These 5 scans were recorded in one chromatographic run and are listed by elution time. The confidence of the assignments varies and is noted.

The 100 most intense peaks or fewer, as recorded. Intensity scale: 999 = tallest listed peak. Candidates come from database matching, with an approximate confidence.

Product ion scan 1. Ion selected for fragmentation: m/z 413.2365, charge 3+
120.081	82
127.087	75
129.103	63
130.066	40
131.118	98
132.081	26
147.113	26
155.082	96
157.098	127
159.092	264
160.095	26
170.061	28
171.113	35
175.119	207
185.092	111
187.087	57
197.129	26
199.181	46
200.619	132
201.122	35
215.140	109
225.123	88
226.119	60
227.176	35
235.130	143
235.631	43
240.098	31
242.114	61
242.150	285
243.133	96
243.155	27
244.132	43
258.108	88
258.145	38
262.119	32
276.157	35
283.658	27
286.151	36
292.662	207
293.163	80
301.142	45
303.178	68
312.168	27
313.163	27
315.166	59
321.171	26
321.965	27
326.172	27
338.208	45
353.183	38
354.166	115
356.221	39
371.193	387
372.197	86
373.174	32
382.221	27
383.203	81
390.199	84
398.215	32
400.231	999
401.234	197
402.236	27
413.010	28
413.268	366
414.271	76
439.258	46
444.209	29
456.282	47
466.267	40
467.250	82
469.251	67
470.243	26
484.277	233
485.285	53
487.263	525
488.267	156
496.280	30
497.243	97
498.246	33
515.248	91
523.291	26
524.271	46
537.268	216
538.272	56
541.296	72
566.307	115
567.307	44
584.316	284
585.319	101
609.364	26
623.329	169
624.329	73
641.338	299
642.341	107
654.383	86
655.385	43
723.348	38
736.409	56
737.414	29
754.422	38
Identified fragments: [(175.119, "y1+ +R"), (303.178, "y2+ +Q"), (400.231, "y3+ +P"), (200.619, "y3++"), (487.263, "y4+ +S"), (244.132, "y4++"), (584.316, "y5+ +P"), (292.662, "y5++"), (641.338, "y6+ +G"), (321.171, "y6++"), (754.422, "y7+ +L"), (242.150, "b2+ +LQ"), (371.193, "b3+ +E"), (484.277, "b4+ +L"), (654.383, "b6+ +LG"), (286.151, "y2-NH3+"), (382.221, "y3-H2O+"), (383.203, "y3-NH3+"), (469.251, "y4-H2O+"), (235.130, "y4-H2O++"), (566.307, "y5-H2O+"), (283.658, "y5-H2O++"), (623.329, "y6-H2O+"), (312.168, "y6-H2O++"), (736.409, "y7-H2O+"), (225.123, "b2-NH3+"), (353.183, "b3-H2O+"), (354.166, "b3-NH3+"), (466.267, "b4-H2O+"), (467.250, "b4-NH3+"), (456.282, "a4+"), (127.087, "int. GP-CO"), (155.082, "int. GP"), (157.098, "int. PS-CO"), (171.113, "int. LG"), (185.092, "int. PS"), (199.181, "int. LL-CO"), (215.140, "int. EL-CO"), (226.119, "int. PQ"), (227.176, "int. LL"), (240.098, "int. QE-H2O"), (242.114, "int. GPS"), (243.133, "int. EL"), (258.108, "int. QE"), (338.208, "int. ELL-H2O"), (356.221, "int. ELL"), (201.122, "y3++ isotope"), (235.631, "y4-H2O++ isotope"), (243.155, "b2+ isotope"), (293.163, "y5++ isotope"), (372.197, "b3+ isotope"), (401.234, "y3+ isotope"), (402.236, "y3+ 2nd isotope"), (485.285, "b4+ isotope"), (488.267, "y4+ isotope"), (567.307, "y5-H2O+ isotope"), (585.319, "y5+ isotope"), (624.329, "y6-H2O+ isotope"), (642.341, "y6+ isotope"), (655.385, "b6+ isotope"), (737.414, "y7-H2O+ isotope")]
Peptide matches:
- LQELLGPSPQR: 99%
Theoretical neutral mass: 1236.6826 Da; Mass error: +4.1 ppm; Species: Homo sapiens; Order not shown by the fragments: L1-Q2

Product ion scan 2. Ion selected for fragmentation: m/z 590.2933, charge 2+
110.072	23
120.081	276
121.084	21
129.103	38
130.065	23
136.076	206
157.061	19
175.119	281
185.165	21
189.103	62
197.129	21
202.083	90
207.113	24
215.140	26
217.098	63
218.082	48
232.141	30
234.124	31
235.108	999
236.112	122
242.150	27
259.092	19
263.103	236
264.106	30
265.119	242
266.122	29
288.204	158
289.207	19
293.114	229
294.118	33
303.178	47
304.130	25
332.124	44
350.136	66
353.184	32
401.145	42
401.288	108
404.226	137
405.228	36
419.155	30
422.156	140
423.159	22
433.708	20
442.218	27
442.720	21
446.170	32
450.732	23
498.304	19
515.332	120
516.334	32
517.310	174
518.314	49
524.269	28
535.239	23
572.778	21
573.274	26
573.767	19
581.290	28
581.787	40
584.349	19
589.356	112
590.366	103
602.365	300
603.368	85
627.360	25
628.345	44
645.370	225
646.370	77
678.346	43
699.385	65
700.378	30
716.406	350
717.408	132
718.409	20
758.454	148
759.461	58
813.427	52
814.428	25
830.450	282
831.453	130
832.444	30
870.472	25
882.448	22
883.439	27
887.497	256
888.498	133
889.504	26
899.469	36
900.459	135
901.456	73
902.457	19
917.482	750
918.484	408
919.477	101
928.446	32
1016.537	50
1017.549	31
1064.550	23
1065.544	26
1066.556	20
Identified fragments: [(175.119, "y1+ +R"), (288.204, "y2+ +I"), (401.288, "y3+ +L"), (515.332, "y4+ +N"), (602.365, "y5+ +S"), (716.406, "y6+ +N"), (830.450, "y7+ +N"), (917.482, "y8+ +S"), (1064.550, "y9+ +F"), (263.103, "b2+ +N[Deamidated]F"), (350.136, "b3+ +S"), (498.304, "y4-NH3+"), (584.349, "y5-H2O+"), (699.385, "y6-NH3+"), (813.427, "y7-NH3+"), (899.469, "y8-H2O+"), (900.459, "y8-NH3+"), (450.732, "y8-NH3++"), (524.269, "y9-NH3++"), (332.124, "b3-H2O+"), (446.170, "b4-H2O+"), (235.108, "a2+"), (581.290, "parent-H2O++"), (202.083, "int. SN"), (120.081, "immonium F"), (121.084, "immonium F isotope"), (236.112, "a2+ isotope"), (264.106, "b2+ isotope"), (289.207, "y2+ isotope"), (516.334, "y4+ isotope"), (603.368, "y5+ isotope"), (717.408, "y6+ isotope"), (718.409, "y6+ 2nd isotope"), (814.428, "y7-NH3+ isotope"), (831.453, "y7+ isotope"), (901.456, "y8-NH3+ isotope"), (902.457, "y8-NH3+ 2nd isotope"), (918.484, "y8+ isotope")]
Peptide matches:
- N[Deamidated]FSNNSNLIR: 99%
Theoretical neutral mass: 1178.5680 Da; Mass error: +3.4 ppm; Species: Homo sapiens; Order not shown by the fragments: none

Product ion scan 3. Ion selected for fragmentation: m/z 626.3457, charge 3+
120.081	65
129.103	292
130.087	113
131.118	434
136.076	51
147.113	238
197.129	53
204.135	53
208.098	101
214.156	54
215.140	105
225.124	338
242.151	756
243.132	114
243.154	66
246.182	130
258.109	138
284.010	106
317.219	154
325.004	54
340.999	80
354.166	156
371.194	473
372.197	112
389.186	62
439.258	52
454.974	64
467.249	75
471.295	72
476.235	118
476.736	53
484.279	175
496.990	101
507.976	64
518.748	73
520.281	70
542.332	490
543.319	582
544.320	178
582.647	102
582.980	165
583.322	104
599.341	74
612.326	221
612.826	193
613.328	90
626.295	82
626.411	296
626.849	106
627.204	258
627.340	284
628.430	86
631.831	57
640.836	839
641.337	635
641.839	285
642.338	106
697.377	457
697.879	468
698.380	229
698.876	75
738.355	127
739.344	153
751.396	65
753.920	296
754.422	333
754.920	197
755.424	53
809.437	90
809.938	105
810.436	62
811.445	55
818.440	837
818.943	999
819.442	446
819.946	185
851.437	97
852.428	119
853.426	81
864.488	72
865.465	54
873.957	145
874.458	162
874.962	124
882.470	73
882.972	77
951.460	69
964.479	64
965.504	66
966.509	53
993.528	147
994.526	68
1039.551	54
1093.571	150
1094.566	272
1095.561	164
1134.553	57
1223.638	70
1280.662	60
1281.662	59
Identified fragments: [(147.113, "y1+ +K"), (246.182, "y2+ +V"), (317.219, "y3+ +A"), (542.332, "y5+ +PQ"), (1039.551, "y9+"), (520.281, "y9++"), (1223.638, "y11+ +PS"), (612.326, "y11++"), (1280.662, "y12+ +G"), (640.836, "y12++"), (697.377, "y13++ +L"), (753.920, "y14++ +L"), (818.440, "y15++ +E"), (882.470, "y16++ +Q"), (242.151, "b2+ +LQ"), (371.194, "b3+ +E"), (484.279, "b4+ +L"), (129.103, "y1-H2O+"), (130.087, "y1-NH3+"), (631.831, "y12-H2O++"), (809.437, "y15-H2O++"), (873.957, "y16-NH3++"), (225.124, "b2-NH3+"), (354.166, "b3-NH3+"), (467.249, "b4-NH3+"), (214.156, "a2+"), (215.140, "int. EL-CO"), (243.132, "int. EL"), (258.109, "int. QE"), (243.154, "b2+ isotope"), (372.197, "b3+ isotope"), (612.826, "y11++ isotope"), (613.328, "y11++ 2nd isotope"), (641.337, "y12++ isotope"), (641.839, "y12++ 2nd isotope"), (642.338, "y12++ 3rd isotope"), (697.879, "y13++ isotope"), (698.380, "y13++ 2nd isotope"), (698.876, "y13++ 3rd isotope"), (754.422, "y14++ isotope"), (754.920, "y14++ 2nd isotope"), (755.424, "y14++ 3rd isotope"), (809.938, "y15-H2O++ isotope"), (810.436, "y15-H2O++ 2nd isotope"), (818.943, "y15++ isotope"), (819.442, "y15++ 2nd isotope"), (819.946, "y15++ 3rd isotope"), (874.458, "y16-NH3++ isotope"), (874.962, "y16-NH3++ 2nd isotope"), (882.972, "y16++ isotope"), (1281.662, "y12+ isotope")]
Peptide matches:
- LQELLGPSPQ[Deamidated]RDPQAVK: 60%
- LQELLGPSPQRDPQ[Deamidated]AVK: 40%
Localization is not certain.
Species: Homo sapiens

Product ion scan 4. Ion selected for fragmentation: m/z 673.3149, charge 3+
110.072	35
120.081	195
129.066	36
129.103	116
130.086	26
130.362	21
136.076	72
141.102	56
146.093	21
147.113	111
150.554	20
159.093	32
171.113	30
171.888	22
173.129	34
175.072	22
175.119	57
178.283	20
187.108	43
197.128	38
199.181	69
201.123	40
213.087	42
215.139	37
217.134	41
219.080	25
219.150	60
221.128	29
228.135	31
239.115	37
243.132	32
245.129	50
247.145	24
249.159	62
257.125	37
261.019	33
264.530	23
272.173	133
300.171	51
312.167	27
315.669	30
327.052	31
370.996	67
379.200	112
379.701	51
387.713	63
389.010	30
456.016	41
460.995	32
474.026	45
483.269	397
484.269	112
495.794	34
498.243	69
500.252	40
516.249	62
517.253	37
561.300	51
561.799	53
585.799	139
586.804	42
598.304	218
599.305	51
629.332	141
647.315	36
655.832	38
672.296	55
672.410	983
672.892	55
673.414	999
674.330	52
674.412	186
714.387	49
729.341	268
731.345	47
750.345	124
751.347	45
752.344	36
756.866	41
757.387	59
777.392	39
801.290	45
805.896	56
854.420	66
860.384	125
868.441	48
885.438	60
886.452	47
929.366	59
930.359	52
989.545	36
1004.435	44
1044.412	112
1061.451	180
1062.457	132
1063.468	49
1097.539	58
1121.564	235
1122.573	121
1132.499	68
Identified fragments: [(175.119, "y1+ +R"), (272.173, "y2+ +P"), (483.269, "y5+ +GPG"), (598.304, "y6+ +D"), (729.341, "y7+ +M"), (860.384, "y8+ +M"), (1004.435, "y10+ +GS"), (1061.451, "y11+ +G"), (1132.499, "y12+ +A"), (516.249, "b5+"), (629.332, "b6+ +L"), (757.387, "b7+ +Q"), (885.438, "b8+ +Q"), (312.167, "y3-NH3+"), (1044.412, "y11-NH3+"), (498.243, "b5-H2O+"), (868.441, "b8-NH3+"), (171.113, "a2+"), (257.125, "int. QAG"), (484.269, "y5+ isotope"), (517.253, "b5+ isotope"), (599.305, "y6+ isotope"), (1062.457, "y11+ isotope"), (1063.468, "y11+ 2nd isotope")]
Peptide matches:
- TPMSVLQQAGGSMMDGPGPR isolated at M+1: 70%
- TPMSVLQQ[Deamidated]AGGSMMDGPGPR: 15%
Species: Homo sapiens

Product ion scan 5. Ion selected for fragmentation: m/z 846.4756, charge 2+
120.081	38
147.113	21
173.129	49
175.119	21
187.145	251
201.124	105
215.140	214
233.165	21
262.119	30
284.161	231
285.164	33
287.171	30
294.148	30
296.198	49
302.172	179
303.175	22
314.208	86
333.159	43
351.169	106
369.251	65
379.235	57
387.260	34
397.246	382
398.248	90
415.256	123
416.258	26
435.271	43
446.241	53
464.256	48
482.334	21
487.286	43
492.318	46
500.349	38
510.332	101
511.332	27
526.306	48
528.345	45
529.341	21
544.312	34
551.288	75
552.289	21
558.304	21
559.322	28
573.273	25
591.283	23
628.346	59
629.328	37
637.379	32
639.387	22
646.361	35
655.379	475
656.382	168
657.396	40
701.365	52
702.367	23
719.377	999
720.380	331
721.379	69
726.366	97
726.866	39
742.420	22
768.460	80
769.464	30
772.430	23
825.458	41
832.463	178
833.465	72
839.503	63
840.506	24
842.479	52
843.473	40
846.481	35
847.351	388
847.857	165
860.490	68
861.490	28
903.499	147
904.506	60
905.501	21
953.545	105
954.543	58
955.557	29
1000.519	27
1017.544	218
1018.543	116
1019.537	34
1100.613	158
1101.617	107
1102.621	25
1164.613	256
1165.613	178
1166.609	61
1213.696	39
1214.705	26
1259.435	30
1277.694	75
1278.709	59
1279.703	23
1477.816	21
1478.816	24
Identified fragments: [(147.113, "y1+ +K"), (294.148, "y2+ +M[Oxidation]"), (351.169, "y3+ +G"), (464.256, "y4+ +L"), (551.288, "y5+ +S"), (719.377, "y7+ +PA"), (832.463, "y8+ +I"), (903.499, "y9+ +A"), (1017.544, "y10+ +N"), (1164.613, "y11+ +F"), (1277.694, "y12+ +L"), (1477.816, "y14+ +SL"), (215.140, "b2+ +TI"), (302.172, "b3+ +S"), (415.256, "b4+ +L"), (528.345, "b5+ +L"), (860.490, "b8+ +FNA"), (287.171, "y3-CH4SO+"), (333.159, "y3-H2O+"), (446.241, "y4-H2O+"), (487.286, "y5-CH4SO+"), (655.379, "y7-CH4SO+"), (701.365, "y7-H2O+"), (768.460, "y8-CH4SO+"), (839.503, "y9-CH4SO+"), (953.545, "y10-CH4SO+"), (1000.519, "y10-NH3+"), (1100.613, "y11-CH4SO+"), (1213.696, "y12-CH4SO+"), (284.161, "b3-H2O+"), (397.246, "b4-H2O+"), (510.332, "b5-H2O+"), (657.396, "b6-H2O+"), (772.430, "b7-NH3+"), (842.479, "b8-H2O+"), (187.145, "a2+"), (387.260, "a4+"), (846.481, "parent++"), (173.129, "int. IS-CO"), (201.124, "int. IS"), (262.119, "int. FN"), (296.198, "int. ISL-H2O"), (314.208, "int. ISL"), (573.273, "int. PASLGM[Oxidation]"), (120.081, "immonium F"), (285.164, "b3-H2O+ isotope"), (303.175, "b3+ isotope"), (398.248, "b4-H2O+ isotope"), (416.258, "b4+ isotope"), (511.332, "b5-H2O+ isotope"), (552.289, "y5+ isotope"), (656.382, "y7-CH4SO+ isotope"), (702.367, "y7-H2O+ isotope"), (720.380, "y7+ isotope"), (721.379, "y7+ 2nd isotope"), (769.464, "y8-CH4SO+ isotope"), (833.465, "y8+ isotope"), (840.506, "y9-CH4SO+ isotope"), (861.490, "b8+ isotope"), (904.506, "y9+ isotope"), (905.501, "y9+ 2nd isotope"), (954.543, "y10-CH4SO+ isotope"), (1018.543, "y10+ isotope"), (1101.617, "y11-CH4SO+ isotope"), (1102.621, "y11-CH4SO+ 2nd isotope"), (1165.613, "y11+ isotope"), (1166.609, "y11+ 2nd isotope"), (1214.705, "y12-CH4SO+ isotope"), (1478.816, "y14+ isotope")]
Peptide matches:
- TISLLFNAIPASLGM[Oxidation]K: 99%
Theoretical neutral mass: 1690.9328 Da; Mass error: +2.3 ppm; Species: Homo sapiens; Order not shown by the fragments: T1-I2, P10-A11

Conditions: This sample is of Homo sapiens origin. Proteolysis: trypsin. Fragmentation type: HCD.